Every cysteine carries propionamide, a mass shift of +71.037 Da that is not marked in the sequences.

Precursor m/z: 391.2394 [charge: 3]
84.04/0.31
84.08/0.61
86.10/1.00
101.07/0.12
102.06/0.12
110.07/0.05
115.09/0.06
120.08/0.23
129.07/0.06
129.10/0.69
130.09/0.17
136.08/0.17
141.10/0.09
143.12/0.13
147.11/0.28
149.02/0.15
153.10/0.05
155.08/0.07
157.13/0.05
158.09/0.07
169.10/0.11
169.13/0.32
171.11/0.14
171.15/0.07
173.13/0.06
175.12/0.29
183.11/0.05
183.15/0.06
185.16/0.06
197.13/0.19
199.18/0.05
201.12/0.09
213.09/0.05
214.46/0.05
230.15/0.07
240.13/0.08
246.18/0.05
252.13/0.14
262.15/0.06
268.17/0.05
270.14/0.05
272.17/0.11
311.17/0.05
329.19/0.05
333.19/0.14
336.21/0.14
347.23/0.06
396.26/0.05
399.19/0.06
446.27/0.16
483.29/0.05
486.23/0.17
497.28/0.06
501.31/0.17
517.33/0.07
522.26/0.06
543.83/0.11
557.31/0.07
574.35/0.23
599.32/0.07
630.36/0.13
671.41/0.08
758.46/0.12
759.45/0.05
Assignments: 147.11: y1; 246.18: y2; 347.23: y3; 517.33: y5; 574.35: y6; 671.41: y7; 336.21: y7 2+; 501.31: b5; 129.10: y1-H2O; 130.09: y1-NH3; 396.26: b4-H2O; 483.29: b5-H2O; 84.08: immonium K-NH3; 86.10: immonium L/I
Suggested sequence: KVVSSPGGLTVK
Estimated confidence: 0.99
Modifications: none; Formula: C52H94N14O16; Monoisotopic mass: 1170.6972 Da; Explained intensity: 41%; Backbone bonds with an ion: 6 of 11; Source protein: Large ribosomal subunit protein uL15/eL18 domain-containing protein (PANT1444_LOCUS17886, A0A7S0HXP0); Location: 185-196; Neutral mass: 1170.696 Da; Order not fixed by the main ion series: K1-S5, G8-L9

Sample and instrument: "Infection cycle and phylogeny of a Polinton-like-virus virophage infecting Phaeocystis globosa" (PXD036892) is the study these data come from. Sample conditions: method: Q Exactive HF. Enzyme used for proteolysis: trypsin. Fragmentation technique: HCD.